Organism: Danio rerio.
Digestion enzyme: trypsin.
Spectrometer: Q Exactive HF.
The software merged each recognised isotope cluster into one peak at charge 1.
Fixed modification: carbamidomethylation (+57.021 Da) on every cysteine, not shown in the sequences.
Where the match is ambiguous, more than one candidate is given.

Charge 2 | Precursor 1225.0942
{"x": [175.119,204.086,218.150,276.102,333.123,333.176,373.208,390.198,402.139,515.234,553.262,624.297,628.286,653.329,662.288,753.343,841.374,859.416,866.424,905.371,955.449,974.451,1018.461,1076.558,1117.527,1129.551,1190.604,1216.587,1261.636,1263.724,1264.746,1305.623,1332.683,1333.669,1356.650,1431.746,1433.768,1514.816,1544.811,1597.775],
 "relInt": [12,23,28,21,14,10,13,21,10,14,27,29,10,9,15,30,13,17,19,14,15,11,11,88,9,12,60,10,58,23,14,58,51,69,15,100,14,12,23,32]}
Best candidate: M(+15.99)QGSLEDQIVAANPLLEAYGN(+0.98)AK - 99%
Mods: oxidation on M1 and deamidation on N21; Elemental formula: C105H169N27O38S; Monoisotopic mass: 2448.1843 Da; Precursor error: -4.2 ppm; Cleavages seen: 16 of 22; Source protein: Myosin heavy chain, fast skeletal muscle (myhz1.1l, A0A8M9PJW6); Residues: 214-236; Observed mass: 2448.174 Da; Order not shown by the fragments: M1-Q2, S4-E6, D7-Q8, P14-L15, A22-K23
Fragment assignments: y2 = 218.15; y3 = 333.18; y4 = 390.20; y5 = 553.26; y6 = 624.30; y7 = 753.34; y8 = 866.42; y10 = 1076.56; y11 = 1190.60; y12 = 1261.64; y13 = 1332.68; y14 = 1431.75; y15 = 1544.81; b2 = 276.10; b3 = 333.12; b6 = 662.29; b8 = 905.37; b9 = 1018.46; b10 = 1117.53; b4-H2O = 402.14; b5-H2O = 515.23; b8-CH4SO = 841.37; p-NH3^2+ = 1216.59